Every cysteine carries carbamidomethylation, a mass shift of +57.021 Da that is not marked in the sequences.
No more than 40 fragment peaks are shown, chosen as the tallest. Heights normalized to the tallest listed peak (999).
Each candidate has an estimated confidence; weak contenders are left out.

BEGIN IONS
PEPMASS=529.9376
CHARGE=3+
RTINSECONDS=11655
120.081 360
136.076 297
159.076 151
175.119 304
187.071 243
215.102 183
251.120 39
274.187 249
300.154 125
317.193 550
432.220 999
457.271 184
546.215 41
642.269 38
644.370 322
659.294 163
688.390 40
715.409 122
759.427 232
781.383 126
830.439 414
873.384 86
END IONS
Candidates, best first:
- SGANSEIVDALVDAAR (prob. 99%)
PTMs: none
Calculated mass: 1586.7900 Da
Precursor mass error: +0.6 ppm
Intensity explained: 69%
Backbone bonds with an ion: 8 of 15
From protein: Polyphosphate kinase (ppk, Q88CG4)
Residues: 413-428
Organism: Pseudomonas putida
Observed mass: 1586.791 Da
Residues the ladder does not order: S1-E6, L11-V12
Matched peaks: 432.220 y4, 317.193 y3, 830.439 y8, 644.370 y6, 175.119 y1, 187.071 internal DA, 215.102 internal VD, 659.294 b7, 159.076 internal DA-CO, 300.154 internal DAL, 715.409 y7, 546.215 b6, 642.269 b7-NH3

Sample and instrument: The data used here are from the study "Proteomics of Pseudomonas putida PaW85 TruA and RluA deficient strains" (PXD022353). The material is from Pseudomonas putida KT2440. Cleavage enzyme: trypsin. Measurements were performed with LTQ Orbitrap XL as the instrument.